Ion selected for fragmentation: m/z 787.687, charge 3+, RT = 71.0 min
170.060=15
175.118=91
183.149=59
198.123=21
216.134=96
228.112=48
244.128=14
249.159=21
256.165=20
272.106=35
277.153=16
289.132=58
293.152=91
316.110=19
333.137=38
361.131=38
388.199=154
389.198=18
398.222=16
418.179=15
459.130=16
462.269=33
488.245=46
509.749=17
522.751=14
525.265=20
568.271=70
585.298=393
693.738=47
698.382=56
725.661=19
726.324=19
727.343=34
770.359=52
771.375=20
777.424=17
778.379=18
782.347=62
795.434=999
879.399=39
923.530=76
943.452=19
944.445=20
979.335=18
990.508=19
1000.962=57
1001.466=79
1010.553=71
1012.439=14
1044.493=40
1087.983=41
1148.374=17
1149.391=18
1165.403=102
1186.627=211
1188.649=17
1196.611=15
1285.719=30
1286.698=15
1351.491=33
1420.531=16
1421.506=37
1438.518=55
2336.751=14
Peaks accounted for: y1 at 175.118; internal KS-H2O at 198.123; internal KS at 216.134; internal DK at 244.128; y5^2+ at 293.152; a2 at 333.137; b2 at 361.131; y7^2+ at 398.222; y8^2+ at 462.269; y4 at 488.245; y5-NH3 at 568.271; y5 at 585.298; y6 at 698.382; y18^3+ at 725.661; y7-H2O at 777.424; y13^2+ at 778.379; y7 at 795.434; y15^2+ at 879.399; y8 at 923.530; y16^2+ at 943.452; y17^2+ at 1000.962; y17^2+ 13C at 1001.466; y9 at 1010.553; y18^2+ at 1087.983; b9-NH3 at 1148.374; b9 at 1165.403; b10 at 1351.491; b11-NH3 at 1421.506; b11 at 1438.518
Proposed peptide: WC(pam)DKSDEDDWSKPLPPSER
Confidence: 0.90
Could also be: none
Mods: propionamide on C2; Theoretical neutral mass: 2360.0379 Da; Intensity explained: 69%; Protein match: ATP-dependent RNA helicase DDX3X (Ddx3x, Q62167); Organism: Mus musculus; Neutral mass: 2360.039 Da; Order not shown by the fragments: S5-D6, E7-D9, P16-E18

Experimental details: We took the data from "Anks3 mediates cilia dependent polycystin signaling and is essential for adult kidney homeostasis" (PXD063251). Source species: Mus musculus. Sample details: strain: Pkd1 flox/flox; Pax8rtTA; TetOCre; material: primary kidney cell culture; extract: anti-Anks3 immunoprecipitate, 75 kDa gel band. The peptides result from digestion with trypsin. Acquisition instrument: Q Exactive Plus.